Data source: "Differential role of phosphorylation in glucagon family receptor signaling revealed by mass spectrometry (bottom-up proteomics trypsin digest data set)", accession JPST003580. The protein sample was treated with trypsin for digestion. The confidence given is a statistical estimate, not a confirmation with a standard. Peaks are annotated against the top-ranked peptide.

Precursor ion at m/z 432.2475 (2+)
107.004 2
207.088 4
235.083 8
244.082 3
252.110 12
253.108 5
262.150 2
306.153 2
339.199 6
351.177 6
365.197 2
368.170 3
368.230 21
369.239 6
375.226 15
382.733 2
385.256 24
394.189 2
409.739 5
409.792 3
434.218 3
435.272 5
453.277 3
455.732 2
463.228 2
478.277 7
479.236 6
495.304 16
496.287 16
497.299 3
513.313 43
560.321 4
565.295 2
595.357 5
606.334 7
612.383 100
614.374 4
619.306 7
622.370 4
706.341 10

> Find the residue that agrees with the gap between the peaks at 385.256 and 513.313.
The gap amounts to 128.057; the matching residue is glutamine (Q) at residue mass 128.059.

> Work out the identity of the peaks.
y3 +PIR	385.256
y4 +Q	513.313
y5 +V	612.383
y6(2+) +H	375.226
b2 +(+57.02)-GH	252.110
b3 +V	351.177
b4 +Q	479.236
y3-NH3	368.230
y4-H2O	495.304
y4-NH3	496.287
y5-NH3	595.357

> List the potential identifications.
(+57.02)-GHVQPIR
P(correct): 85%
Runners-up: none in contention

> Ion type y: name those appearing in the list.
y3, y4, y5 and y6.